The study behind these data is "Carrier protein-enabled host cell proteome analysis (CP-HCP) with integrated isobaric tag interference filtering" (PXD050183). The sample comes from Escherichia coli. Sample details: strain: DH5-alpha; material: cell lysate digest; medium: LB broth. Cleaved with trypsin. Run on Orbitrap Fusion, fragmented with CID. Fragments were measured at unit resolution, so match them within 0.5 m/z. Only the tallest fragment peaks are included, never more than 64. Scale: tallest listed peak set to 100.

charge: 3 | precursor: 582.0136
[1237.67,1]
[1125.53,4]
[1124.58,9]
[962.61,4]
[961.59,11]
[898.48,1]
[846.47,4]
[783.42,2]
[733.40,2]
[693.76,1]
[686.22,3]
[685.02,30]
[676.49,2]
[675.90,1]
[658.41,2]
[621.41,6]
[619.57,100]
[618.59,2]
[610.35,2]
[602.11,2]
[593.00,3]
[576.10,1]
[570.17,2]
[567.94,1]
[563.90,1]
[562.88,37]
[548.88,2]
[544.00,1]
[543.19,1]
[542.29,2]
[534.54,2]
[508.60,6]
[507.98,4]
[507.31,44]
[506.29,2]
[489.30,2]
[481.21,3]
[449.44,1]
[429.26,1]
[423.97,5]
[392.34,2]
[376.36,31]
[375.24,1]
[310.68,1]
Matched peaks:
m/z 376.36: y1
m/z 507.31: y2
m/z 392.34: y4^2+
m/z 898.48: y5
m/z 733.40: b5
m/z 846.47: b6
m/z 423.97: b6^2+
m/z 961.59: b7
m/z 481.21: b7^2+
m/z 1124.58: b8
m/z 562.88: b8^2+
m/z 1237.67: b9
m/z 619.57: b9^2+
m/z 685.02: b10^2+
m/z 658.41: b4-18
m/z 962.61: b7 iso1
m/z 1125.53: b8 iso1
Possible peptides:
1. (tmt)-VALYGIDYLMK(tmt) (near certain, 99%)
Mods: a TMT 6/10/11-plex tag on the N-terminus and a TMT 6/10/11-plex tag on K11 | Formula: C77[13C]8H136N14[15N]2O20S | Calculated monoisotopic mass: 1743.0047 Da | Explained intensity: 85% | Bond coverage: 6 of 10 | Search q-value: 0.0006 | Protein: Formate acetyltransferase 1 (pflB, P09373) | Organism: Escherichia coli | Residues whose order the peaks leave open: V1-G5